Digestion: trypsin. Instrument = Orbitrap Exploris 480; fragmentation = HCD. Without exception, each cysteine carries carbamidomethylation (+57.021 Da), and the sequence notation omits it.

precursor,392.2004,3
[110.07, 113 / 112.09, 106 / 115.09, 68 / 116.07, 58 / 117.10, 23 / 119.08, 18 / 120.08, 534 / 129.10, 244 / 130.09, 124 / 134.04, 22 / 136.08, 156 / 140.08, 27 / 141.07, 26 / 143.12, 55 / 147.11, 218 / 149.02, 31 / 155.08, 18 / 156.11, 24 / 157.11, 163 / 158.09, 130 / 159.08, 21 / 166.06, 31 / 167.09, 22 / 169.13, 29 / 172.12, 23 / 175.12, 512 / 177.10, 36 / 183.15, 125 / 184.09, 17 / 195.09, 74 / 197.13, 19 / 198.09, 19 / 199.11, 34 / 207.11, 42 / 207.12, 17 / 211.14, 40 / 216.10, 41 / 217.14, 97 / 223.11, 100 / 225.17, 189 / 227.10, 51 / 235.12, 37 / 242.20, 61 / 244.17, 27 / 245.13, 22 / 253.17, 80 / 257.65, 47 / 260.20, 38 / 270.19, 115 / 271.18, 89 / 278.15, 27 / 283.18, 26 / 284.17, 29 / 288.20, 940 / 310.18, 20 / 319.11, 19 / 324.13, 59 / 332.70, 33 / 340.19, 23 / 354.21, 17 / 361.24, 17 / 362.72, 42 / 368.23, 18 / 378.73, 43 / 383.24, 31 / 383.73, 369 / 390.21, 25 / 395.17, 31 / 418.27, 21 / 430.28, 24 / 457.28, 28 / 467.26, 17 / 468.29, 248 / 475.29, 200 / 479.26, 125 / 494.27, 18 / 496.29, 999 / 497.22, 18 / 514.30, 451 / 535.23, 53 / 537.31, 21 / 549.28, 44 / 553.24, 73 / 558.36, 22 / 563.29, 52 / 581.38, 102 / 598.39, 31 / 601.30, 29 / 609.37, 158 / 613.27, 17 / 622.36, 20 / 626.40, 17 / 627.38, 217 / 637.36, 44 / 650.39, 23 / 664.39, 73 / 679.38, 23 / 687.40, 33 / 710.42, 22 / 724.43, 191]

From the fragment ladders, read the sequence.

For the precursor at m/z 392.2004 in charge state 3+, the neutral mass is 1173.579 Da.

Here is the y series, read from the C-terminus and starting from water plus a proton (19.018):
y1 147.11: +128.09 = K
y2 260.20: +113.09 = L/I
y3 361.24: +101.04 = T
y4 418.27: +57.03 = G
y5 475.29: +57.02 = G
y6 622.36: +147.07 = F
y7 679.38: +57.02 = G
From: last y ion; to: whole peptide (MH+); difference: 495.21 = a gap of unknown composition

b ladder, read from the N-terminal end, beginning with a proton (1.007):
b2 195.09: +194.08 = a gap consistent with G + H
b3 324.13: +129.04 = E
b4 395.17: +71.04 = A
b6 553.24: +158.07 = a gap consistent with A + S, or G + T

Joining the ladders at b 395.17 and y 679.38: 101.04 = T

Putting the steps together: [gap 194.08]EATGFGGTLK. This is not a full sequence. I and L are not distinguished.

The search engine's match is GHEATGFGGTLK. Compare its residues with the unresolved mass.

194.08 = GH (calculated 194.080)
Peptide mass: 1173.578 Da (calculated).

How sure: 0.99
What each peak is:
147.11 → y1
260.20 → y2
361.24 → y3
418.27 → y4
475.29 → y5
622.36 → y6
679.38 → y7
195.09 → b2
324.13 → b3
395.17 → b4
198.09 → b4 2+
553.24 → b6
129.10 → y1-H2O
130.09 → y1-NH3
457.28 → y5-H2O
535.23 → b6-H2O
167.09 → a2
110.07 → imm. H
120.08 → imm. F